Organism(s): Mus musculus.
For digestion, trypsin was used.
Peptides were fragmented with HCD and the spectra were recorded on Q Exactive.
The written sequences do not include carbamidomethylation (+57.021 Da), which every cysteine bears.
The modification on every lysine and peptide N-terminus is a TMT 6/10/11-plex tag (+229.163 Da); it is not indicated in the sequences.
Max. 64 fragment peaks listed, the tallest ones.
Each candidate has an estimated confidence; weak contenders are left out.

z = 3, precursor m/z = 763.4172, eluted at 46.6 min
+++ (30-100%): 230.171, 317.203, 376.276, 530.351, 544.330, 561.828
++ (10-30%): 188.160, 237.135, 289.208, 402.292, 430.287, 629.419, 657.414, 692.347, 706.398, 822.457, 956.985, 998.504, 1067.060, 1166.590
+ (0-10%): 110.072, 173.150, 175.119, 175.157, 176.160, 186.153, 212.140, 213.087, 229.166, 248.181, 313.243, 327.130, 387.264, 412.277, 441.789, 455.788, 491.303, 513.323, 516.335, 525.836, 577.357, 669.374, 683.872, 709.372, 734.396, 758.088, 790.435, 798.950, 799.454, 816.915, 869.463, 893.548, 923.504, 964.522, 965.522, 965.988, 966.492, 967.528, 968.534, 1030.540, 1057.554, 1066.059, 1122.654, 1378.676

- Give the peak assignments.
  376.276 is y1+, 491.303 is y2+, 709.372 is y3+, 822.457 is y4+, 923.504 is y5+, 1166.590 is y7+, 1378.676 is y9+, 317.203 is b1+, 430.287 is b2+, 544.330 is b3+, 657.414 is b4+, 455.788 is b6++, 1122.654 is b8+, 561.828 is b8++, 790.435 is b12++, 956.985 is b14++, 692.347 is y3-NH3+, 412.277 is b2-H2O+, 893.548 is b6-NH3+, 289.208 is a1+, 402.292 is a2+, 516.335 is a3+, 629.419 is a4+, 213.087 is internal PD, 327.130 is internal PDN, 230.171 is whole tag

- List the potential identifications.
  SINLPRPDNETLW(+31.99)DK
Match probability: 90%

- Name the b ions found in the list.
  b1, b2, b3, b4, b6, b8, b12 and b14.